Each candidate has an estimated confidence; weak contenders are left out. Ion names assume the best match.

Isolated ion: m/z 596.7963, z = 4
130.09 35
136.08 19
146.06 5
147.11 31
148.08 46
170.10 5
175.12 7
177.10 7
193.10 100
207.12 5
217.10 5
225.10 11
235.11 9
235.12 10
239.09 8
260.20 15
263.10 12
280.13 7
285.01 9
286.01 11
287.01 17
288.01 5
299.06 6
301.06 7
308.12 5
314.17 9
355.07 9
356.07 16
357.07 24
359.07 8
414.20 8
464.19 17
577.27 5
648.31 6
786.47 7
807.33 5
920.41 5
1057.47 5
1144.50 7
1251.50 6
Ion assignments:
  193.10 a1
  130.09 y1-17
  147.11 y1
  136.08 imm. Y
  464.19 PHND internal
  260.20 y2
  225.10 SH internal
  235.12 PH internal
  414.20 NDIA internal
  786.47 y7
  280.13 a2
  1251.50 b9
  648.31 PHNDIA internal
  207.12 PH-28 internal
  308.12 b2
  577.27 PHNDI internal
Match: [Carbamidomethyl]-YSHYNERDEIPHNDIALLK
Probability: 35%
Lower-ranked matches: something else (65%)
Precursor neutral mass: 2383.156 Da

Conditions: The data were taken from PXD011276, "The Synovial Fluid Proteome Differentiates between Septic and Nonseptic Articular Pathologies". Species of origin: Equus caballus. Conditions of this sample: material: synovial fluid; health: osteochondrosis; extract: ProteoMiner low-abundance protein enrichment, on-bead tryptic digest. enzyme=trypsin. The data come from Q Exactive.